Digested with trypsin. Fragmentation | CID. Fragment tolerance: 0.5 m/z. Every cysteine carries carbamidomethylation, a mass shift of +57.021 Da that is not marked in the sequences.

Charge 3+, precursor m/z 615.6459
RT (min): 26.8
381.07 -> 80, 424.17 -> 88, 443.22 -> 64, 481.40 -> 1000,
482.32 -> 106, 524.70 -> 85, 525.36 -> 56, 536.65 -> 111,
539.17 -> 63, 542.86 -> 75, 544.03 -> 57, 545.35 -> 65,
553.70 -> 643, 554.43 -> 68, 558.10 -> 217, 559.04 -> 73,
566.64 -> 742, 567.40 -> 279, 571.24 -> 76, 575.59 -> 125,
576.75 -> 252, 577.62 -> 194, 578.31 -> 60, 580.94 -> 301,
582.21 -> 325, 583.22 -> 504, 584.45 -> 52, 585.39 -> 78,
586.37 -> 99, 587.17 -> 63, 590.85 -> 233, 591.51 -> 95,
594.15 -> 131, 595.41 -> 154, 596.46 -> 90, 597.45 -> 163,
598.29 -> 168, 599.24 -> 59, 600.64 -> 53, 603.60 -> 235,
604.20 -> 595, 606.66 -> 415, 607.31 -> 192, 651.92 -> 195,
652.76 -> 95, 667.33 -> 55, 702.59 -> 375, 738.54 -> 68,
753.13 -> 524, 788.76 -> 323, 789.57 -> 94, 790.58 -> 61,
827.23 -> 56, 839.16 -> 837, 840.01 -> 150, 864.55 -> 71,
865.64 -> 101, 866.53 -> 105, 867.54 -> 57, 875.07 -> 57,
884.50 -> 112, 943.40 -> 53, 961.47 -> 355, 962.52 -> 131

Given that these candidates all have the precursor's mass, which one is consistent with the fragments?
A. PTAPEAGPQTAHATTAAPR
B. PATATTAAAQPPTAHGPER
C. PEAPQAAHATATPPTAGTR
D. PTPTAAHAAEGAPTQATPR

It's B: PATATTAAAQPPTAHGPER.

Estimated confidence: high
Peak assignments: 595.41 -> y5, 864.55 -> y8, 961.47 -> y9, 481.40 -> y9++, 545.35 -> y10++, 580.94 -> y11++, 651.92 -> y13++, 702.59 -> y14++, 753.13 -> y15++, 788.76 -> y16++, 839.16 -> y17++, 884.50 -> b10, 578.31 -> y5-NH3, 424.17 -> b5-H2O, 525.36 -> b6-H2O, 667.33 -> b8-H2O, 962.52 -> y9 13C